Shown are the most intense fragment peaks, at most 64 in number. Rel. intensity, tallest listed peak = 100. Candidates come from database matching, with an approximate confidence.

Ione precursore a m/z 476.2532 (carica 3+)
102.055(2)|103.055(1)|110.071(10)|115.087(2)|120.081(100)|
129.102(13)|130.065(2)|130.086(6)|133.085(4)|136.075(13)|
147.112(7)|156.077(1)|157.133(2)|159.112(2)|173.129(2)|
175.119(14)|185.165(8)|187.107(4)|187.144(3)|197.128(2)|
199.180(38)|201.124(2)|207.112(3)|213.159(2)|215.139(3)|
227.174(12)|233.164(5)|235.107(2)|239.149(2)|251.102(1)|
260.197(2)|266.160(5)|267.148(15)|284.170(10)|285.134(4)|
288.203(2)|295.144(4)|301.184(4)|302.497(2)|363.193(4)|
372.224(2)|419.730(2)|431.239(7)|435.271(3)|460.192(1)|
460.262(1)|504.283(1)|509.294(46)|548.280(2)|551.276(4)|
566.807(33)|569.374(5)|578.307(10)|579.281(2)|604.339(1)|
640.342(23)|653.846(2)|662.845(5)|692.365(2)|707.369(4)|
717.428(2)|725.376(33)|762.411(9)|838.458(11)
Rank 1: FFDVRPTEFLR
Estimated confidence: very high
Formula: C68H99N17O17
Theoretical neutral mass: 1425.7405 Da
Precursor mass error: -1.9 ppm
Intensity explained: 47%
Cleavages seen: 7 of 10
Protein: Cytochrome P450 (100121139, A0A7M6UFX5)
Location: 248-258
Residues the ladder does not order: V4-R5, P6-E8
Fragment assignments: immonium E (102.06), immonium F (120.08), y1 (175.12), a2 (267.15), y2 (288.20), b2 (295.14), y3 (435.27), y8 2+ (509.29), y9 2+ (566.81), y10 2+ (640.34), y6 (762.41)
Another precursor seems to contribute: ILFFFHK, 2+, precursor 476.27. Ions: y1 (147.11), b2 (227.17), y2 (284.17), y3 (431.24), y4 (578.31), y5 (725.38), y6 (838.46)

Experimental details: The sample was prepared from Nasonia vitripennis. Protease used: trypsin. Measured on Q Exactive HF.